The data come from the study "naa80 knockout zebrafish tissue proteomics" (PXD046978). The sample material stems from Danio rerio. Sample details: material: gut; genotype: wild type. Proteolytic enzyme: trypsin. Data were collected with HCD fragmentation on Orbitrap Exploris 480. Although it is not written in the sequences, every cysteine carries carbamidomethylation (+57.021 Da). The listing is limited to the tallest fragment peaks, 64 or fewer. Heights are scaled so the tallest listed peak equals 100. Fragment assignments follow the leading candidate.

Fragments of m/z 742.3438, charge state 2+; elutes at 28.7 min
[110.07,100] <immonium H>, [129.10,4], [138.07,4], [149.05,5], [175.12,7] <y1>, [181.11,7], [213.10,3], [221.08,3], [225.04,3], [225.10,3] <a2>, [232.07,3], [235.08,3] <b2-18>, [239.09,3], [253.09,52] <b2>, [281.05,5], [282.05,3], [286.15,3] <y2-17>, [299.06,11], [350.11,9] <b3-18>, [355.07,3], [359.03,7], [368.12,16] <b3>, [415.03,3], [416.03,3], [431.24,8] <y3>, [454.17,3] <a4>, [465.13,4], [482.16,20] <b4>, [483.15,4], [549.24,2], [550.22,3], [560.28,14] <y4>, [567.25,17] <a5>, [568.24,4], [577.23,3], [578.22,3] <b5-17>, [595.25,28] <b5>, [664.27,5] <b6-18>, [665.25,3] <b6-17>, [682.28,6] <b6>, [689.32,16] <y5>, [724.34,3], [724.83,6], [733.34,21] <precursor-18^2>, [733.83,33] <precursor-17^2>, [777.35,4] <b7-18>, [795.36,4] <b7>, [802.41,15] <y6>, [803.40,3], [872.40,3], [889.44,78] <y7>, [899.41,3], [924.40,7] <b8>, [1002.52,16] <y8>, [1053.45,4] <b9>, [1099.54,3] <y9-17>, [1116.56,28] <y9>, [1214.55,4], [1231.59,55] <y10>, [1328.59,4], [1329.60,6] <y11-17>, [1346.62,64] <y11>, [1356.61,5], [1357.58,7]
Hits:
1) HDDNISLEEQQR	99%
Cleavages seen: 10 of 11 | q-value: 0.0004 | Source protein: S-adenosylmethionine synthase (mat1a, Q7ZW04) | Residues: 204-215 | Protein's organism: Danio rerio | Precursor neutral mass: 1482.673 Da | Specificity: one end was not made by the enzyme